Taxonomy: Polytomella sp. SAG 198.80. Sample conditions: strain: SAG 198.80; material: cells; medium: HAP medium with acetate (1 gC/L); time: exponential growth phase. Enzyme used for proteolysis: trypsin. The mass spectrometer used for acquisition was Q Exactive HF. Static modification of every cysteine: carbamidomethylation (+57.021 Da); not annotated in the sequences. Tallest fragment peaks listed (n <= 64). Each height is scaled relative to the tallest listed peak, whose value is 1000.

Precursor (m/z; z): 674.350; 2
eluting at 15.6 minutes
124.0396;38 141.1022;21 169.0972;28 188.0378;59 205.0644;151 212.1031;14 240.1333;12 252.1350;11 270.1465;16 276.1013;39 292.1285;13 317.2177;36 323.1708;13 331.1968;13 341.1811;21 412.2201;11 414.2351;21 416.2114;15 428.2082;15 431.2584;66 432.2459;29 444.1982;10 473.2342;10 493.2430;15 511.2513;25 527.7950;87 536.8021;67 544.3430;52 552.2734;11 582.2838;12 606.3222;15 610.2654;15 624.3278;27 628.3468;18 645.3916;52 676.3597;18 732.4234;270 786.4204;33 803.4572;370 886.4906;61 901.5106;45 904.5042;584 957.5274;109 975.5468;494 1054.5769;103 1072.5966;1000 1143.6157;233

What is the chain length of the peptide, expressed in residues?
14 residues.

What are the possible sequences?
GM[Oxidation]APATASTLNGLK (confidence 99%)

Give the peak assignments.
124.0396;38 [unknown] 141.1022;21 [int AP-CO] 169.0972;28 [int AP] 188.0378;59 [unknown] 205.0644;151 [b2] 212.1031;14 [b3-CH4SO] 240.1333;12 [int APA] 252.1350;11 [int PAT-H2O] 270.1465;16 [int PAT] 276.1013;39 [b3] 292.1285;13 [unknown] 317.2177;36 [y3] 323.1708;13 [unknown] 331.1968;13 [unknown] 341.1811;21 [int APAT] 412.2201;11 [unknown] 414.2351;21 [y4-NH3] 416.2114;15 [int STLN] 428.2082;15 [unknown] 431.2584;66 [y4] 432.2459;29 [unknown] 444.1982;10 [unknown] 473.2342;10 [unknown] 493.2430;15 [unknown] 511.2513;25 [unknown] 527.7950;87 [y11-H2O++] 536.8021;67 [y11++] 544.3430;52 [y5] 552.2734;11 [b7-CH4SO] 582.2838;12 [unknown] 606.3222;15 [unknown] 610.2654;15 [unknown] 624.3278;27 [unknown] 628.3468;18 [unknown] 645.3916;52 [y6] 676.3597;18 [unknown] 732.4234;270 [y7] 786.4204;33 [unknown] 803.4572;370 [y8] 886.4906;61 [y9-H2O] 901.5106;45 [unknown] 904.5042;584 [y9] 957.5274;109 [y10-H2O] 975.5468;494 [y10] 1054.5769;103 [y11-H2O] 1072.5966;1000 [y11] 1143.6157;233 [y12]

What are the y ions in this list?
y3, y4, y5, y6, y7, y8, y9, y10, y11 and y12.